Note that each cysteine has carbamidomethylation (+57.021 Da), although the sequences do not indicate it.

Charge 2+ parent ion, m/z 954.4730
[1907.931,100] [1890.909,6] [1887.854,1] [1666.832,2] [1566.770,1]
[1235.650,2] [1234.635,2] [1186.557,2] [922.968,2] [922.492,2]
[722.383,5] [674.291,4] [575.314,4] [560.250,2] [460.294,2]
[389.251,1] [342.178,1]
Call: NQVAM[Oxidation]NPTNTVFDAK[hydroxyisobutyryl]R (probable)
Modifications: oxidation on M5 and hydroxyisobutyrylation on K15 | Chemical formula: C80H130N24O28S | Calculated monoisotopic mass: 1906.9207 Da | Error: +5.6 ppm | Backbone bonds with an ion: 8 of 15 | Protein match: Heat shock cognate 71 kDa protein (Hspa8, P63017) | Position in protein: 57-72 | Neutral mass: 1906.931 Da | Order not shown by the fragments: N1-V3, A4-M5, P7-N9, T10-V11, K15-R16
Ion assignments:
y2: 389.251
y3: 460.294
y4: 575.314
y5: 722.383
y7: 922.492
y10: 1234.635
y13: 1566.770
b3: 342.178
b5: 560.250
b6: 674.291
b11: 1186.557
prec: 1907.931

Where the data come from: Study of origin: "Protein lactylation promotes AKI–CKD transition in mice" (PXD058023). The sample was obtained from Mus musculus. Sample details: material: kidney. Cleavage enzyme: trypsin. Mass spectrometer: timsTOF Pro. Note that fragments of known charge are reported as if singly charged.